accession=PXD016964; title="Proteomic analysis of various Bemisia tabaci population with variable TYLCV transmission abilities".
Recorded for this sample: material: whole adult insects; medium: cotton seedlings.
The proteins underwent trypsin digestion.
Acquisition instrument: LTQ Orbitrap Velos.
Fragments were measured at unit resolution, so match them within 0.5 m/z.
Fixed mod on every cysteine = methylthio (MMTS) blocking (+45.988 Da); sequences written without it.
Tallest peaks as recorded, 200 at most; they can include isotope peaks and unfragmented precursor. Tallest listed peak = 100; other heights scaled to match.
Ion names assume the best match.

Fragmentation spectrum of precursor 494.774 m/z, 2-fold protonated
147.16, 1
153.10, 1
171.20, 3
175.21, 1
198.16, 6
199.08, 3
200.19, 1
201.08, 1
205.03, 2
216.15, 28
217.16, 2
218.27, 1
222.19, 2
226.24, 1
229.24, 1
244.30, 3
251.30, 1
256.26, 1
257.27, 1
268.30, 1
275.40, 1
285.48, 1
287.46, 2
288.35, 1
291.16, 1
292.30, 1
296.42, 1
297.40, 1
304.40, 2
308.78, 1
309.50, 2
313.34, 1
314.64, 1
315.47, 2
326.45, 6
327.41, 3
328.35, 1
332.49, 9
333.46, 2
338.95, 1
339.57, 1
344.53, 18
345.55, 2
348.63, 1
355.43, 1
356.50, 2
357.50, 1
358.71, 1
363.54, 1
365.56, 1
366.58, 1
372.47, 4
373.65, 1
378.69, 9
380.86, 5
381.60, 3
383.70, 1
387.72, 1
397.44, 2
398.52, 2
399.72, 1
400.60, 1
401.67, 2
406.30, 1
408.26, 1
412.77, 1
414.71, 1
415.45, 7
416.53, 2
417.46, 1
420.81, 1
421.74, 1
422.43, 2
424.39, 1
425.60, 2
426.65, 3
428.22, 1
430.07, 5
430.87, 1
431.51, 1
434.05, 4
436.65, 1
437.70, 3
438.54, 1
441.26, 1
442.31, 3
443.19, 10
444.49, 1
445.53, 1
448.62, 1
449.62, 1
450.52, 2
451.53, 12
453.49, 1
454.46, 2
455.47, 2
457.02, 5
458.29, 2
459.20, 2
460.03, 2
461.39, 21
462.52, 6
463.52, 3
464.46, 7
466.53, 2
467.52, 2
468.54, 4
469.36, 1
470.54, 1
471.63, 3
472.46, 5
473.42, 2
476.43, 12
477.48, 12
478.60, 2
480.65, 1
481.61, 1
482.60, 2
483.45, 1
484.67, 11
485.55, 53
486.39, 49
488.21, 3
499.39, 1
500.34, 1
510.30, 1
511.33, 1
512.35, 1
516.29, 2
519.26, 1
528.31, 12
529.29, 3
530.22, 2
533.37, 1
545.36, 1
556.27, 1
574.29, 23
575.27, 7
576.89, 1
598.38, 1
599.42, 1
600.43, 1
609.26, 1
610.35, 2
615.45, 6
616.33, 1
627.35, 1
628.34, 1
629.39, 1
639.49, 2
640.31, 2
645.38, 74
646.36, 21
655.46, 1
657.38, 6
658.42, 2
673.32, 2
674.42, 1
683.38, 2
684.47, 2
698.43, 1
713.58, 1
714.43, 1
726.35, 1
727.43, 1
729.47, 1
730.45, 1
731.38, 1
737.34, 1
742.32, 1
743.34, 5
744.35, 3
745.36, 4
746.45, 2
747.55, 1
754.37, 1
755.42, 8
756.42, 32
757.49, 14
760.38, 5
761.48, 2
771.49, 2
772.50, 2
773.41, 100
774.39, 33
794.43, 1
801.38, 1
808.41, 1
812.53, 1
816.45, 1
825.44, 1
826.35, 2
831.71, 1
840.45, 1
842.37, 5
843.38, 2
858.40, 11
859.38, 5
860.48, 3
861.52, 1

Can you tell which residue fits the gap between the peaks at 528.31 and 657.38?
The spacing of 129.07 matches glutamate (E), whose residue mass is 129.04.

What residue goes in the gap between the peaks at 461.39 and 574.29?
Observed difference: 112.90. Matching residue: leucine or isoleucine (L/I). Residue mass: 113.08.

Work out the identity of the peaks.
y4 = 461.39, y5 +I = 574.29, y6 +A = 645.38, y7 +Q = 773.41, y8(2+) +K = 451.53, b2 +SK = 216.15, b5 +QAI = 528.31, b6 +E = 657.38, b8 +NA = 842.37, y4-H2O = 443.19, y7-H2O = 755.42, y7-NH3 = 756.42, b2-H2O = 198.16, precursor-H2O(2+) = 485.55, y4 isotope = 462.52, b5 isotope = 529.29, y5 isotope = 575.27, y6 isotope = 646.36, b6 isotope = 658.42, y7-NH3 isotope = 757.49, y7 isotope = 774.39, b8 isotope = 843.38

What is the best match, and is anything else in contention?
SKQAIENAK, 0.99